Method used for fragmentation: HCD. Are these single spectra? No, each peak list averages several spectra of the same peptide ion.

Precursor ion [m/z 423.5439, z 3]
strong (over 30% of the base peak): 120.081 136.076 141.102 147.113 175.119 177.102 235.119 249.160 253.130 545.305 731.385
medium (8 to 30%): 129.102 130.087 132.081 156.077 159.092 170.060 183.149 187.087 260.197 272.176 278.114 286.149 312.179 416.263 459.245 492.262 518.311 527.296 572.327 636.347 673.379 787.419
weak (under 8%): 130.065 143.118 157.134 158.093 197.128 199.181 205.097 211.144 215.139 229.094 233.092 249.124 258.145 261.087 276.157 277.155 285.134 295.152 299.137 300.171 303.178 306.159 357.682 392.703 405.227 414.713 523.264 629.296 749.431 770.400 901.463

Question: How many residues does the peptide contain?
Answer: The peptide is 10 residues long.

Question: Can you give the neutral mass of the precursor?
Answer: Evaluating 3 × (m/z − 1.00728) gives 1267.610 Da.

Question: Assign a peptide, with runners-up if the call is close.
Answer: GFYNNTIFHR
ID confidence: confident, 99%

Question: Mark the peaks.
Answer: 120.081: Imm-F | 136.076: Imm-Y | 175.119: y1 | 177.102: a2 | 459.245: y3 | 187.087: b2-H2O | 572.327: y4 | 787.419: y6 | 312.179: y2 | 673.379: y5 | 158.093: y1-NH3 | 205.097: b2 | 901.463: y7 | 770.400: y6-NH3 | 295.152: y2-NH3

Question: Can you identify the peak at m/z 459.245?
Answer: The annotation at m/z 459.245 is y3, which stands for the last 3 residues (FHR), charge 1+.

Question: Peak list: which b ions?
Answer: b2.

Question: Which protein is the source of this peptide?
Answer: Peptidyl-prolyl cis-trans isomerase B (ppiB, P23869), residues 34 to 43.